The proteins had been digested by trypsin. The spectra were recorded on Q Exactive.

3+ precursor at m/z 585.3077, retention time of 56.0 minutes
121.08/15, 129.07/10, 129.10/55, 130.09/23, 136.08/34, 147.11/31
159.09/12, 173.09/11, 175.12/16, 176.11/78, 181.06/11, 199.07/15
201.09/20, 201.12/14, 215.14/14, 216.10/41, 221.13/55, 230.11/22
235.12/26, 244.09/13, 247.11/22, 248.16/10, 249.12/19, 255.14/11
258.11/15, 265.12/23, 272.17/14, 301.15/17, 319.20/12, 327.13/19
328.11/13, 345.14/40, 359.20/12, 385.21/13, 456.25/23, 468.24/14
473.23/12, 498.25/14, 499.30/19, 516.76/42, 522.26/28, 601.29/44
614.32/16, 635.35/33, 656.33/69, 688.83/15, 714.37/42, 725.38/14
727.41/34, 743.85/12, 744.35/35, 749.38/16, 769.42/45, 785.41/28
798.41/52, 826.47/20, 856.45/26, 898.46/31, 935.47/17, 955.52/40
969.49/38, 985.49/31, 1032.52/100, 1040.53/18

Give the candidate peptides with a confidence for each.
KSQEQLAAELAEHTAK
Match probability: 99%

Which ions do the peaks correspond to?
y1-H2O 129.10
y1-NH3 130.09
y1 147.11
y2-NH3 201.12
b5^2 301.15
y3 319.20
internal-SQE-H2O 327.13
internal-SQE 345.14
y7^2 385.21
y4 456.25
b4 473.23
b5 601.29
y6 656.33
b6 714.37
y7 769.42
b7 785.41
b8 856.45
y8 898.46
y9 969.49
b9 985.49
y10 1040.53
Further peaks fit a co-eluting peptide: FTQDTQPHYIYSPR [z=3] - y1 175.12, b2 249.12, y2 272.17, y3 359.20, y4 522.26, y5 635.35, y6 798.41, y7 935.47, y8 1032.52